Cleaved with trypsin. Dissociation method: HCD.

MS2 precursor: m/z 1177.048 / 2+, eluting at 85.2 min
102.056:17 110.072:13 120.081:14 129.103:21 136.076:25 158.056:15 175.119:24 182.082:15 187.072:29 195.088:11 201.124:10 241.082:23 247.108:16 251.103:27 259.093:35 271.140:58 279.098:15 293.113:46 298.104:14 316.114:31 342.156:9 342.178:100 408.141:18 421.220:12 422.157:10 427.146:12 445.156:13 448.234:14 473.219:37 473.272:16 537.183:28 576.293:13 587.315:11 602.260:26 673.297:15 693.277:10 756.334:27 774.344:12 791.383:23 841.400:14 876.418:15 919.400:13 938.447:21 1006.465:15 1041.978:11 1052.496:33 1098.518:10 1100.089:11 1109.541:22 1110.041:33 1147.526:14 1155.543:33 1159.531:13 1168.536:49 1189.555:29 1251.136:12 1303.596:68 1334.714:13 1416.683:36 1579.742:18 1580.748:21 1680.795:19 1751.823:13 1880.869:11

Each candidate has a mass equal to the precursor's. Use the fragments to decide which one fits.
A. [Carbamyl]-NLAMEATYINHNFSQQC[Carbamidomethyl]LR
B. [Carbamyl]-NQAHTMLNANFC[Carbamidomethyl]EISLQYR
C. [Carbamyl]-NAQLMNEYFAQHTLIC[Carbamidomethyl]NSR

A, namely [Carbamyl]-NLAMEATYINHNFSQQC[Carbamidomethyl]LR.

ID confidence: 0.99
Fragment matches:
342.18: b3
1303.60: y10
271.14: b2
1168.54: parent-NH3++
473.22: b4
1416.68: y11
1052.50: y8
1189.56: y9
756.33: b7-H2O
602.26: b5
136.08: imm(Y)
175.12: y1
791.38: y6
938.45: y7
1580.75: y12 13C
1680.80: y13
1579.74: y12
102.06: imm(E)
158.06: b1
876.42: y14++
1006.47: y16++
673.30: b6
448.23: y3
120.08: imm(F)
1751.82: y14
576.29: y4
919.40: b8-H2O
110.07: imm(H)
774.34: b7
1041.98: y17++
1880.87: y15
1098.52: y18++